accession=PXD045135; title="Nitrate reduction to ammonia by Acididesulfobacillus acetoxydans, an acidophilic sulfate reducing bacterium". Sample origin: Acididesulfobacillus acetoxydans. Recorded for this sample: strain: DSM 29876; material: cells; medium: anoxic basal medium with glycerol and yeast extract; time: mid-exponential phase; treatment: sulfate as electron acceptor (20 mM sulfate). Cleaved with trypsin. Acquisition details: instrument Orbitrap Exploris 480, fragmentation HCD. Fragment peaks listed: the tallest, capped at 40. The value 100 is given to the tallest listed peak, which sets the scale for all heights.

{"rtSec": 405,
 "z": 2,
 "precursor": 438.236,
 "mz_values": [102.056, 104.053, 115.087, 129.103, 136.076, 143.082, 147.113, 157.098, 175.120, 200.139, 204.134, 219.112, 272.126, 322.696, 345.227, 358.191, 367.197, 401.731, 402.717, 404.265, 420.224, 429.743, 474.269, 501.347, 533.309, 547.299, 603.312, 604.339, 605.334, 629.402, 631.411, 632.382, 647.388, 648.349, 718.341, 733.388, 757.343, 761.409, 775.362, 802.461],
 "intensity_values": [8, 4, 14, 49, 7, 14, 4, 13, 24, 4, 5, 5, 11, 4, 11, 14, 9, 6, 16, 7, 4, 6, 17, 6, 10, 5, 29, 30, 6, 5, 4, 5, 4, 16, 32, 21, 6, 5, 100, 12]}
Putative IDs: {"AAEAEKTR": "99%"}
PTMs: none
Matched intensity: 32%
Protein's organism: Acididesulfobacillus acetoxydans
Peptide ends: one end was not made by the enzyme
Residues the ladder does not order: K6-T7
Identified fragments: 102.06 is imm(E), 115.09 is a2, 143.08 is b2, 175.12 is y1, 272.13 is b3, 358.19 is y6-H2O(2+), 367.20 is y6(2+), 402.72 is y7(2+), 404.27 is y3, 533.31 is y4, 604.34 is y5, 733.39 is y6